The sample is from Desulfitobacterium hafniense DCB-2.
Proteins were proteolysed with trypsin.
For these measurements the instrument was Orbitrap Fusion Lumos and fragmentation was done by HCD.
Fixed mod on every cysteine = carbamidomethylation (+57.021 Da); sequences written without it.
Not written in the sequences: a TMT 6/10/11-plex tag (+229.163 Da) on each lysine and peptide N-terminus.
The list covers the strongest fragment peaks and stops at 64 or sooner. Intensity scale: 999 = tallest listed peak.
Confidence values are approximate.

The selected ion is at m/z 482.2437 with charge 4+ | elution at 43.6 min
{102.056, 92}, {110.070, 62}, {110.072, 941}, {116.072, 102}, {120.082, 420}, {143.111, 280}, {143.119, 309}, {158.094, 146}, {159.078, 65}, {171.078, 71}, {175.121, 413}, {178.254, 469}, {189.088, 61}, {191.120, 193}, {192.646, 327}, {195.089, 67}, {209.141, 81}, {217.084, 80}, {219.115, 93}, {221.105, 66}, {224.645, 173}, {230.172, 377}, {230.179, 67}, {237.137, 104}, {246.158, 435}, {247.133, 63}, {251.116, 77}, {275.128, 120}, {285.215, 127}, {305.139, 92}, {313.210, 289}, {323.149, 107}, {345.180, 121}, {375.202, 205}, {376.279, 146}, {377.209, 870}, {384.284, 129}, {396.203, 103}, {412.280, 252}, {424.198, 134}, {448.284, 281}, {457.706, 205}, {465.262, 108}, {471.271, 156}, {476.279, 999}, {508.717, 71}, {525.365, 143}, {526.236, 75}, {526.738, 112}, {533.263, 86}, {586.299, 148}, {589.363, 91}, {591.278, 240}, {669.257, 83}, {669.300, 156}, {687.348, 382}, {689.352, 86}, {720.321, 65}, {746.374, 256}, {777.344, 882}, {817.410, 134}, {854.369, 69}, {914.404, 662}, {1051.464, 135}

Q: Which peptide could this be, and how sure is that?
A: M(ox)VLTGQHHGESEEAR [99%]

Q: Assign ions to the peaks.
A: 175.121 -> y1 | 246.158 -> y2 | 375.202 -> y3 | 591.278 -> y5 | 720.321 -> y6 | 777.344 -> y7 | 914.404 -> y8 | 457.706 -> y8++ | 1051.464 -> y9 | 526.236 -> y9++ | 669.300 -> y12++ | 377.209 -> b1 | 476.279 -> b2 | 589.363 -> b3 | 158.094 -> y1-NH3 | 412.280 -> b2-CH4SO | 525.365 -> b3-CH4SO | 448.284 -> a2 | 159.078 -> int TG | 189.088 -> int ES-CO | 195.089 -> int HG | 217.084 -> int ES | 247.133 -> int HH-CO | 275.128 -> int HH | 323.149 -> int GQH | 424.198 -> int TGQH | 102.056 -> imm E | 110.072 -> imm H | 230.172 -> cleaved tag

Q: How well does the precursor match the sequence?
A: The deviation from the calculated m/z of 482.2389 is +10.0 ppm.